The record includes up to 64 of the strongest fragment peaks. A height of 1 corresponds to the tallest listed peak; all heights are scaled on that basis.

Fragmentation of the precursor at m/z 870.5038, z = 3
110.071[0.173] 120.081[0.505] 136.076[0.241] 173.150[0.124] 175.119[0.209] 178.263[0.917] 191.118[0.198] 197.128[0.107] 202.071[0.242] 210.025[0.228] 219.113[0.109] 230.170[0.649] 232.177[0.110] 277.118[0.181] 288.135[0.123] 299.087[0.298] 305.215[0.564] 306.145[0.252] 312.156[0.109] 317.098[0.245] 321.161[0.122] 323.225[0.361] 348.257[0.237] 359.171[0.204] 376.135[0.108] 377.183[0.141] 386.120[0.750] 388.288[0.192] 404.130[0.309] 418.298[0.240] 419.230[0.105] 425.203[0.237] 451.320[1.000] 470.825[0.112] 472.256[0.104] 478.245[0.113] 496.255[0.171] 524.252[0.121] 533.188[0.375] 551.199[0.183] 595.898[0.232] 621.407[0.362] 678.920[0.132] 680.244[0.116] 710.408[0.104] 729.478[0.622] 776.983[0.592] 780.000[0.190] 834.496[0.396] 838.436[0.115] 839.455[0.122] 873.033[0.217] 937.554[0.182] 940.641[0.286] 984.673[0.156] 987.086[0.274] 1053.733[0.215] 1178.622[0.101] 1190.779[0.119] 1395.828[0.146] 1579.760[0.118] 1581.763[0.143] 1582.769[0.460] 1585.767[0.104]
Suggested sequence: AFTGFIVEADTPGIHIGK(+304.21)K(+304.21), confident, 99%
Share of listed intensity explained: 38%; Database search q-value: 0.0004; Protein match: Medium-chain specific acyl-CoA dehydrogenase, mitochondrial (Acadm, P45952); Location: 218-236; Species: Mus musculus; Stretches of unproven order: A1-F2, T3-G4, A9-D10, P12-I14, G17-K18
Peak assignments: 451.32: y1 | 729.48: y8²⁺ | 305.22: whole tag | 120.08: F immonium | 940.64: y3 | 987.09: y13²⁺ | 306.15: internal FTG | 595.90: y5²⁺ | 873.03: y11²⁺ | 1053.73: y4 | 359.17: b4-H2O | 191.12: a2 | 780.00: y9²⁺ | 937.55: y12²⁺ | 110.07: H immonium | 496.26: a5 | 377.18: b4 | 288.14: internal FTG-H2O | 524.25: b5 | 1190.78: y5 | 470.83: y3²⁺ | 219.11: b2 | 419.23: internal TGFI

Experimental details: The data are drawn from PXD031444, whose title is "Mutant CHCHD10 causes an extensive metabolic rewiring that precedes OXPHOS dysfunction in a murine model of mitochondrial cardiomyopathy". Species: Mus musculus. Digest: trypsin. Data were collected with HCD fragmentation on Orbitrap Fusion Lumos.